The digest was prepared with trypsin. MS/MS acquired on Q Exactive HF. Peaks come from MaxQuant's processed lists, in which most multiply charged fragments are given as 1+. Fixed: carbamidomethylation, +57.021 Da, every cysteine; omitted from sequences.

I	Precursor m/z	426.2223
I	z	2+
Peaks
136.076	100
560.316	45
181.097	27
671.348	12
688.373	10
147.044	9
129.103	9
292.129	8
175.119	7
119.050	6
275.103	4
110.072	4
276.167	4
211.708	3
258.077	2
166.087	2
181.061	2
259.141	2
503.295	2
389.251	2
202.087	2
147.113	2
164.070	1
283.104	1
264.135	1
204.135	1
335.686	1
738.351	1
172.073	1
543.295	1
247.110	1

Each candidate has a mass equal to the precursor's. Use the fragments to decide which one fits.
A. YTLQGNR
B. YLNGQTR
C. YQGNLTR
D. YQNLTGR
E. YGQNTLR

YQGNLTR, candidate C. Matched b and y ion counts: 2 for A, 3 for B, 7 for C, 4 for D and 4 for E.

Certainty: 99%
Assignments: 136.076 is immonium Y; 172.073 is GN internal; 175.119 is y1; 259.141 is y2-NH3; 264.135 is a2; 275.103 is b2-NH3; 276.167 is y2; 292.129 is b2; 335.686 is y6-H2O++; 389.251 is y3; 503.295 is y4; 560.316 is y5; 671.348 is y6-NH3; 688.373 is y6